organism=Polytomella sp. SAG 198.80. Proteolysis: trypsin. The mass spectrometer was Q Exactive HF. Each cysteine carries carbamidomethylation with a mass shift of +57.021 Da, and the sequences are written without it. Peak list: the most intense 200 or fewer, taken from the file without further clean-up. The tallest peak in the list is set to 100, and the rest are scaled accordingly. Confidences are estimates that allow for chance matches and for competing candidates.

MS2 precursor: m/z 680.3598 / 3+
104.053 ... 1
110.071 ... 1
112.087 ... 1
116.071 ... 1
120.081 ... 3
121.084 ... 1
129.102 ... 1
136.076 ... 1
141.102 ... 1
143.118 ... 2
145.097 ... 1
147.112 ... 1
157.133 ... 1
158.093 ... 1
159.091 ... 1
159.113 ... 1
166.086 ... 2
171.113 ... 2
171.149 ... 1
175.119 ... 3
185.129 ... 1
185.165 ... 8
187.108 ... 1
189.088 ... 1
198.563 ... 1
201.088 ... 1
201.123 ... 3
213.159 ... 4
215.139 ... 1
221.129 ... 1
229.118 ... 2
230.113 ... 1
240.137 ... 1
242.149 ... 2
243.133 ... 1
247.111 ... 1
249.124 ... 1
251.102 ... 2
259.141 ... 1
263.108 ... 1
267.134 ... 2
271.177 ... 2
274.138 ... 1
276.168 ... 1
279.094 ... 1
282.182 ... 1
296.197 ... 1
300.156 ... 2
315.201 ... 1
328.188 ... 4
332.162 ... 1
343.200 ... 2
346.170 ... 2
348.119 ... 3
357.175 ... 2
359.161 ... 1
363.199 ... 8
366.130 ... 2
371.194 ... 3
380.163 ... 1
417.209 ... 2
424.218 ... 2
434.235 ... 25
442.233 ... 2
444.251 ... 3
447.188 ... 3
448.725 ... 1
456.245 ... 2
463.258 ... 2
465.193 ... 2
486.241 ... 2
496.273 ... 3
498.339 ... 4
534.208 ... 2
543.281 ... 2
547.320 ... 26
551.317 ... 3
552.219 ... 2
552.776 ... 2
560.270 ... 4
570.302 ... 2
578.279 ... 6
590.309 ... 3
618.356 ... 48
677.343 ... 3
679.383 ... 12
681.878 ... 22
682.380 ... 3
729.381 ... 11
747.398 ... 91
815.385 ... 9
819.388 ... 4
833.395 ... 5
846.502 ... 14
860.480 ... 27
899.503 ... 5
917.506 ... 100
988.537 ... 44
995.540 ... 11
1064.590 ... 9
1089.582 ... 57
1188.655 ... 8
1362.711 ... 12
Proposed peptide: LVDYSVSSVTAGIEALASTR
Estimated probability: 0.99
PTMs: none
Elemental formula: C88H147N23O32
Precursor mass error: -0.3 ppm
Share of listed intensity explained: 78%
Bonds covered: 16 of 19
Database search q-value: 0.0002
Source protein: 2-isopropylmalate synthase (PPAR00522_LOCUS18002, A0A7S0VD69)
Location: 514-533
Ion assignments: 175.12 -> y1 | 276.17 -> y2 | 363.20 -> y3 | 434.24 -> y4 | 547.32 -> y5 | 618.36 -> y6 | 747.40 -> y7 | 860.48 -> y8 | 917.51 -> y9 | 988.54 -> y10 | 1089.58 -> y11 | 1188.66 -> y12 | 1362.71 -> y14 | 213.16 -> b2 | 328.19 -> b3 | 578.28 -> b5 | 677.34 -> b6 | 158.09 -> y1-NH3 | 259.14 -> y2-NH3 | 346.17 -> y3-NH3 | 417.21 -> y4-NH3 | 729.38 -> y7-H2O | 899.50 -> y9-H2O | 560.27 -> b5-H2O | 833.40 -> b8-H2O | 185.17 -> a2 | 143.12 -> GI-CO internal | 157.13 -> AL-CO internal | 159.11 -> SV-CO internal | 171.11 -> GI internal | 185.13 -> AL internal | 187.11 -> SV internal | 189.09 -> ST internal | 201.09 -> EA internal | 201.12 -> VT internal | 215.14 -> IE-CO internal | 230.11 -> TAG internal | 242.15 -> AGI internal | 243.13 -> IE internal | 251.10 -> YS internal | 274.14 -> SVS internal | 279.09 -> DY internal | 300.16 -> GIE internal | 343.20 -> TAGI internal | 348.12 -> DYS-H2O internal | 366.13 -> DYS internal | 371.19 -> AGIE internal | 112.09 -> imm(R-NH3) | 136.08 -> imm(Y)